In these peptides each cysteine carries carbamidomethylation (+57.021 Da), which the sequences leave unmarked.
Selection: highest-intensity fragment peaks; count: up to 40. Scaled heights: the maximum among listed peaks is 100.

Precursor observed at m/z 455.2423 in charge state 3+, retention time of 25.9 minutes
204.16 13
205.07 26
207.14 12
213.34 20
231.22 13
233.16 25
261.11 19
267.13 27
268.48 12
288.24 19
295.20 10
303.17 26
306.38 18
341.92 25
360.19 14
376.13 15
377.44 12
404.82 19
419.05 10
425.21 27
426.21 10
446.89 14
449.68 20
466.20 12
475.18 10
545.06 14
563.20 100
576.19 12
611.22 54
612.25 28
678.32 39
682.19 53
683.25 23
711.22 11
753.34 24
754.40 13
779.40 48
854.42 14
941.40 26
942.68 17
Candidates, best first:
1) KFFSTAAGEHLR	firm, 99%
Formula: C62H94N18O17
Share of listed intensity explained: 33%
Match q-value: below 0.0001
Protein match: AB hydrolase superfamily protein YdjP (ydjP, O34592)
Location: 219-230
Measured neutral mass: 1362.705 Da
Identified fragments:
y5 or b5 611.22
y6 or b6 682.19
y3 425.21
y9 941.40
y6^2 or b6^2 341.92
y7 or b7 753.34
y2 288.24
b5^2 or y5^2 306.38
y10^2 545.06
y8 854.42
y7^2 or b7^2 377.44
y3 iso1 426.21

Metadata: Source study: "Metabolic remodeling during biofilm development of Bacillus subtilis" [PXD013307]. Organism(s): Bacillus subtilis subsp. subtilis NCIB 3610 = ATCC 6051 = DSM 10. Sample details: strain: NCIB 3610; material: pellicle biofilm cells; time: 28 h. The peptides result from digestion with trypsin. For these spectra the fragmentation method was HCD. Fragments were measured at unit resolution, so match them within 0.5 m/z.